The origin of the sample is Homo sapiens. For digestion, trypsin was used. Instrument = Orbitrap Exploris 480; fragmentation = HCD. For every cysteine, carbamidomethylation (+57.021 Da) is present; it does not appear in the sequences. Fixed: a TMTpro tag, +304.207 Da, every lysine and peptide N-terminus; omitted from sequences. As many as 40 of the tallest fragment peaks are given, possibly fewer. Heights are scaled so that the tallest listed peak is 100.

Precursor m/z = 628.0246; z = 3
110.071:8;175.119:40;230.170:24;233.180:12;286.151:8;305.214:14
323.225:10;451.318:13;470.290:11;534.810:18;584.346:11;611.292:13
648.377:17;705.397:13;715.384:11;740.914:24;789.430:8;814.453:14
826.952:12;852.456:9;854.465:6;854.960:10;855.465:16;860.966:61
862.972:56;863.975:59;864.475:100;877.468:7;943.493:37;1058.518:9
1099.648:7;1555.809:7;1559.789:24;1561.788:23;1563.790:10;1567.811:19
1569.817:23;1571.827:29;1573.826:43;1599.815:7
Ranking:
  SKDEVQNAVQR (99%)
Formula: C67[13C]14H138N20[15N]4O26; Theoretical neutral mass: 1881.0565 Da; Mass error: -2.4 ppm; Matched intensity: 27%; Bonds covered: 8 of 10; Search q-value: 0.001; From protein: Collagen alpha-3(VI) chain (COL6A3, P12111); Position in protein: 1291-1301; Measured neutral mass: 1881.052 Da; Specificity: one end was not made by the enzyme
Peak identities: y(1) (175.119); y(6) (715.384); y(7) (814.453); y(8) (943.493); y(9) (1058.518); b(3)^2 (470.290); b(4)^2 (534.810); b(5)^2 (584.346); b(6)^2 (648.377); b(7)^2 (705.397); b(8)^2 (740.914); y(2)-NH3 (286.151); cleaved tag (305.214)